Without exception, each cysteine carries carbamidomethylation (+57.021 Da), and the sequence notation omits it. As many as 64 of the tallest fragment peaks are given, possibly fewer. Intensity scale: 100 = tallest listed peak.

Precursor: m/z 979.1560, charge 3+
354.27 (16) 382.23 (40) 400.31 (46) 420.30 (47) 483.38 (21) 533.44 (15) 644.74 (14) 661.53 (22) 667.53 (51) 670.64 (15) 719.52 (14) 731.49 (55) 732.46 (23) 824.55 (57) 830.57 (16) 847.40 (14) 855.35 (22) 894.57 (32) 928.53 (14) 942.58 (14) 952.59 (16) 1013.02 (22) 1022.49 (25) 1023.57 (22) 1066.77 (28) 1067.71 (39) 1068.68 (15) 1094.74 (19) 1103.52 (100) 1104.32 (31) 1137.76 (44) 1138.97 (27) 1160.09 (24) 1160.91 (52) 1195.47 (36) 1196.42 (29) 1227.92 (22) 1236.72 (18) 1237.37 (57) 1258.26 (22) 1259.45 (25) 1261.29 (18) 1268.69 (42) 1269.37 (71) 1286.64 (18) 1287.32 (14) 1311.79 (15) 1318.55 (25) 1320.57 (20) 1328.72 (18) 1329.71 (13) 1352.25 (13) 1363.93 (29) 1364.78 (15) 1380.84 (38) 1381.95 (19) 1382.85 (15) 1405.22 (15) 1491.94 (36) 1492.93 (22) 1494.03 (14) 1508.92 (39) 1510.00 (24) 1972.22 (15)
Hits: {"GDKVM[Oxidation]AIYEGFTVQNEANKYQLSVSK": 0.99}
Calculated monoisotopic mass: 2934.4433 Da; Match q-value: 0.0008; Measured neutral mass: 2934.446 Da
Identified fragments: 382.23 is b4-H2O, 400.31 is b4, 420.30 is y4, 533.44 is y5, 661.53 is y6, 731.49 is b7, 732.46 is b7 isotope, 824.55 is y7, 855.35 is y15++, 894.57 is b8, 928.53 is y16++, 952.59 is y8, 1066.77 is y9, 1103.52 is y19++, 1137.76 is y10, 1195.47 is y21++, 1268.69 is y22++, 1311.79 is b12-NH3, 1318.55 is y23++, 1328.72 is b12, 1329.71 is b12 isotope, 1380.84 is y12, 1381.95 is y12 isotope, 1508.92 is y13, 1510.00 is y13 isotope

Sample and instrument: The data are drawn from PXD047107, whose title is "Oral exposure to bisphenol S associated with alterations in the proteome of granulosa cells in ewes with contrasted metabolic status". Organism: Ovis aries. The study examines how chronic oral bisphenol S exposure (0 or 50 µg/kg/day) affects the granulosa cell proteome of ewes on restricted or well-fed diets, in a 2x2 design with 4 pooled biological replicates per group. Granulosa cells lysed in SDS buffer; 50 µg protein run on SDS-PAGE, cut into 4 strips, in-gel reduced, alkylated, trypsin digested, C18 cleaned; nanoLC (C18, 90 min gradient) on LTQ Orbitrap Velos Pro, positive DDA top-20 CID. Sample conditions: strain: Ile-de-France; material: granulosa cells from preovulatory follicles; fraction: gel band 2. Cleavage enzyme: trypsin. Analysis was carried out on LTQ Orbitrap Velos. Expect fragment mass errors of up to 0.5 m/z.